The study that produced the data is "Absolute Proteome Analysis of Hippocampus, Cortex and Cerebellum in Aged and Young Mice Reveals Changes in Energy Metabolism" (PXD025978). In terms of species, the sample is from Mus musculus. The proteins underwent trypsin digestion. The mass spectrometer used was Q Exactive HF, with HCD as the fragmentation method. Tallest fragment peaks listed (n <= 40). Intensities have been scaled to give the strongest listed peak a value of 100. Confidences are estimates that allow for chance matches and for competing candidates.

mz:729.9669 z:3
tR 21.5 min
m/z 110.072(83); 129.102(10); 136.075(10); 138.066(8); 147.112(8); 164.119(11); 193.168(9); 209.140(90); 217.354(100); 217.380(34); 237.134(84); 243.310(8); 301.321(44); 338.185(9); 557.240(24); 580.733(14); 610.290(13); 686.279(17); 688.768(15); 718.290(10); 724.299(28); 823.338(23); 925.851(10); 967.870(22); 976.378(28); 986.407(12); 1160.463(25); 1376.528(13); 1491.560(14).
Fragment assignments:
m/z 110.07: H immonium
m/z 129.10: y1-H2O
m/z 136.08: Y immonium
m/z 147.11: y1
m/z 209.14: a2
m/z 237.13: b2
m/z 338.19: b3
m/z 557.24: y5
m/z 580.73: y10^2
m/z 610.29: b6
m/z 686.28: y6
m/z 688.77: y12^2
m/z 724.30: parent-NH3^3
m/z 823.34: y7
m/z 925.85: y17^2
m/z 967.87: y18-NH3^2
m/z 976.38: y18^2
m/z 986.41: y8
m/z 1160.46: y10
m/z 1376.53: y12
m/z 1491.56: y13
Rank 1: HVTSNASDSESSYHEYGCSK
Estimated probability: 0.99
Calculated monoisotopic mass: 2186.8811 Da | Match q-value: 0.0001 | Source protein: Disks large homolog 1 (Dlg1, E9Q9H0) | Location: 682-701